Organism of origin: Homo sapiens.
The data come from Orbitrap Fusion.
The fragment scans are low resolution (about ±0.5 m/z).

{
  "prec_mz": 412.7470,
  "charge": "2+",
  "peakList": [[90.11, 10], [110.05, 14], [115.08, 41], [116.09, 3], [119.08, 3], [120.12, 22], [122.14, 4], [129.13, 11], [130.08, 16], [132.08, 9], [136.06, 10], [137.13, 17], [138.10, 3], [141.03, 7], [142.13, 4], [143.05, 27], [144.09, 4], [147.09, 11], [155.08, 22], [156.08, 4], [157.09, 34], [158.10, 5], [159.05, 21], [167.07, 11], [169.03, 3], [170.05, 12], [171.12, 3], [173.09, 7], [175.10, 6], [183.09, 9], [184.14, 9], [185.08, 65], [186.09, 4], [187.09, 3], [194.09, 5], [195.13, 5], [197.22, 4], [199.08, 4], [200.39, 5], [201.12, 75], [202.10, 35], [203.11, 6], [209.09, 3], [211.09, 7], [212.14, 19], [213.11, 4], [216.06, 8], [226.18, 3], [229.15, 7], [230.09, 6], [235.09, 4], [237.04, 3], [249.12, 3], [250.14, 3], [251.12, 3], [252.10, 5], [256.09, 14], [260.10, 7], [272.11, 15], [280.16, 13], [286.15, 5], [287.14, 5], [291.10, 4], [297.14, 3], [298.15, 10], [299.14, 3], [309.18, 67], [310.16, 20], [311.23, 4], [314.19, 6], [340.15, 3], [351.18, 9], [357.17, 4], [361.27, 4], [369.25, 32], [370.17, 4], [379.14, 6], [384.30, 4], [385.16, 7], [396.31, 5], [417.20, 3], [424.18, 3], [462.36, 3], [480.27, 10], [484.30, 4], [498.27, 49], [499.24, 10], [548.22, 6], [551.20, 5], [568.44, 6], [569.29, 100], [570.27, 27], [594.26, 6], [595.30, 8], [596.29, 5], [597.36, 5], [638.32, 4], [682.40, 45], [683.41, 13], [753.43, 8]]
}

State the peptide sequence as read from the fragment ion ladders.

Converting the precursor at m/z 412.7470 (2+) to neutral mass gives 823.479 Da.

y ladder, starting at 19.018 for water plus a proton, read from the C-terminus:
y? 185.08: +166.06 = a gap that this step does not resolve
y? 298.15: +113.07 = L/I
y? 369.25: +71.10 = A
y? 498.27: +129.02 = E
y? 569.29: +71.02 = A
y? 682.40: +113.11 = L/I
y? 753.43: +71.03 = A
Intact peptide (MH+) less the final y ion: 71.06 = A

Reading from the N-terminal end, the b series starts at a proton (1.007):
b2 143.05: +142.04 = a gap consistent with A + A
b3 256.09: +113.04 = L/I

Putting the steps together: AALAEAL[gap 166.06]. This is not a full sequence. Mass does not tell L from I, so L stands for either.

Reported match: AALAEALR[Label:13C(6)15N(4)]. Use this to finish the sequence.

R[Label:13C(6)15N(4)] accounts for the 166.06 gap (calc. 166.109).
The whole peptide comes to 823.479 Da, against 823.479 measured.

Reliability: 99%
Labelled peaks: 115.08 is a2 | 143.05 is b2 | 167.07 is y1-H2O | 185.08 is y1 | 256.09 is b3 | 280.16 is y2-H2O | 298.15 is y2 | 309.18 is b4-H2O | 351.18 is y3-H2O | 369.25 is y3 | 370.17 is y3 M+1 | 480.27 is y4-H2O | 498.27 is y4 | 499.24 is y4 M+1 | 569.29 is y5 | 570.27 is y5 M+1 | 682.40 is y6 | 683.41 is y6 M+1 | 753.43 is y7